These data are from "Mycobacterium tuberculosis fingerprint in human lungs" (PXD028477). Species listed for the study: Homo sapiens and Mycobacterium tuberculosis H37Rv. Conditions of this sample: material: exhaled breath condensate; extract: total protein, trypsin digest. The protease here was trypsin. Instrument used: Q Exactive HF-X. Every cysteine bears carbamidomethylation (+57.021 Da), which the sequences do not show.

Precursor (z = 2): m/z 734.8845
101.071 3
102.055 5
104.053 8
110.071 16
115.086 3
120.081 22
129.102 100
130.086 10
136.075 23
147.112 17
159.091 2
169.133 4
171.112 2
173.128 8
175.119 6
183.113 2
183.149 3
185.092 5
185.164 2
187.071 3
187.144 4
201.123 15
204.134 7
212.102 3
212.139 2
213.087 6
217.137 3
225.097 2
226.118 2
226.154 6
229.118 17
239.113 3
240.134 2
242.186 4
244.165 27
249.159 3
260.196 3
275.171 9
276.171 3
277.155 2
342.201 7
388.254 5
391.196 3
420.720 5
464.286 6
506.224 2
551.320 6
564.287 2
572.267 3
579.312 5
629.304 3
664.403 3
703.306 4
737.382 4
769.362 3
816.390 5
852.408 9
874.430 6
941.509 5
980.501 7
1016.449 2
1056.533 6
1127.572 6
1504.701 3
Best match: DLLFKDSADGFLK
Est. probability: 0.99
PTMs: none
Molecular formula: C68H105N15O21
Calculated monoisotopic mass: 1467.7609 Da
Mass error: -4.4 ppm
Bonds covered: 9 of 12
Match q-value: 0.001
Protein match: Serotransferrin (TF, Q29443)
Position in protein: 315-327
Residues the ladder does not order: D1-L2, S7-A8, G10-F11
Fragment assignments: 147.112 -> y1 | 260.196 -> y2 | 464.286 -> y4 | 579.312 -> y5 | 737.382 -> y7 | 852.408 -> y8 | 980.501 -> y9 | 1127.572 -> y10 | 564.287 -> y10^2 | 229.118 -> b2 | 342.201 -> b3 | 129.102 -> y1-H2O | 130.086 -> y1-NH3 | 242.186 -> y2-H2O | 201.123 -> a2 | 391.196 -> internal FKD | 120.081 -> Imm-F
Apparently also in the isolation window: IMKGEADAMSLDGGYLYIAGK (3+, m/z 735.02): 204.134 -> y2 | 275.171 -> y3 | 388.254 -> y4 | 551.320 -> y5 | 664.403 -> y6 | 816.390 -> b8 | 941.509 -> y9 | 1056.533 -> y10